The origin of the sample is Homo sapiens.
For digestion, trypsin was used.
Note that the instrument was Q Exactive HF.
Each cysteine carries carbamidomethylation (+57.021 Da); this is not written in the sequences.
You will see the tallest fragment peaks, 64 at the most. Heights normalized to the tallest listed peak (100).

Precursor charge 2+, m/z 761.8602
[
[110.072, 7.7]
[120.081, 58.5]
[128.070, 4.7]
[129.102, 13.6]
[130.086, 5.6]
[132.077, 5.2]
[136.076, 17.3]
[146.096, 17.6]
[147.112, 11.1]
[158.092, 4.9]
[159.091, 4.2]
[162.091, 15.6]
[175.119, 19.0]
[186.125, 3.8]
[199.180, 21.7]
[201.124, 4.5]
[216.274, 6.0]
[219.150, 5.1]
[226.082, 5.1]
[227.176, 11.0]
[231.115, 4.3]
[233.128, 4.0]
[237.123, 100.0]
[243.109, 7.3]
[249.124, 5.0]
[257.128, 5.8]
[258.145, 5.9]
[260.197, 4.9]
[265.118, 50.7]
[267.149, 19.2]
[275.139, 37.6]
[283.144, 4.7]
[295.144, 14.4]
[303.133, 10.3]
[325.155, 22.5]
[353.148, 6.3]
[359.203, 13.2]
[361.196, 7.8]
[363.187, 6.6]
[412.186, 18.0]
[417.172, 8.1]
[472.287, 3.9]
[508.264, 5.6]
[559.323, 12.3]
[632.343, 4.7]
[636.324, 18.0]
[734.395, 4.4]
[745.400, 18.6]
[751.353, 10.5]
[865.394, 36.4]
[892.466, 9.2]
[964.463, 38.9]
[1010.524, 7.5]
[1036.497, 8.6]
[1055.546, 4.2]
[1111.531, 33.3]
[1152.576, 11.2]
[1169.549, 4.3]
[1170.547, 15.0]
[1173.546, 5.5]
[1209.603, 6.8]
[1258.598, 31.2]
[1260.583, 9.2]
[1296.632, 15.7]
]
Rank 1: TYFFVNDQFWR (confidence 99%)
Mods: none | Formula: C75H95N17O18 | Intensity explained: 53% | Neutral mass: 1521.706 Da | Residues whose order the peaks leave open: T1-Y2
Peak identities:
[
[110.072, 7.7] <?>
[120.081, 58.5] <imm(F)>
[128.070, 4.7] <?>
[129.102, 13.6] <?>
[130.086, 5.6] <?>
[132.077, 5.2] <?>
[136.076, 17.3] <imm(Y)>
[146.096, 17.6] <?>
[147.112, 11.1] <?>
[158.092, 4.9] <y1-NH3>
[159.091, 4.2] <imm(W)>
[162.091, 15.6] <?>
[175.119, 19.0] <y1>
[186.125, 3.8] <?>
[199.180, 21.7] <?>
[201.124, 4.5] <?>
[216.274, 6.0] <?>
[219.150, 5.1] <?>
[226.082, 5.1] <?>
[227.176, 11.0] <?>
[231.115, 4.3] <?>
[233.128, 4.0] <?>
[237.123, 100.0] <a2>
[243.109, 7.3] <?>
[249.124, 5.0] <?>
[257.128, 5.8] <?>
[258.145, 5.9] <?>
[260.197, 4.9] <?>
[265.118, 50.7] <b2>
[267.149, 19.2] <FF-CO internal>
[275.139, 37.6] <?>
[283.144, 4.7] <?>
[295.144, 14.4] <FF internal>
[303.133, 10.3] <?>
[325.155, 22.5] <?>
[353.148, 6.3] <?>
[359.203, 13.2] <?>
[361.196, 7.8] <y2>
[363.187, 6.6] <?>
[412.186, 18.0] <b3>
[417.172, 8.1] <?>
[472.287, 3.9] <?>
[508.264, 5.6] <y3>
[559.323, 12.3] <?>
[632.343, 4.7] <?>
[636.324, 18.0] <y4>
[734.395, 4.4] <?>
[745.400, 18.6] <?>
[751.353, 10.5] <y5>
[865.394, 36.4] <y6>
[892.466, 9.2] <?>
[964.463, 38.9] <y7>
[1010.524, 7.5] <?>
[1036.497, 8.6] <?>
[1055.546, 4.2] <?>
[1111.531, 33.3] <y8>
[1152.576, 11.2] <?>
[1169.549, 4.3] <?>
[1170.547, 15.0] <?>
[1173.546, 5.5] <?>
[1209.603, 6.8] <?>
[1258.598, 31.2] <y9>
[1260.583, 9.2] <?>
[1296.632, 15.7] <?>
]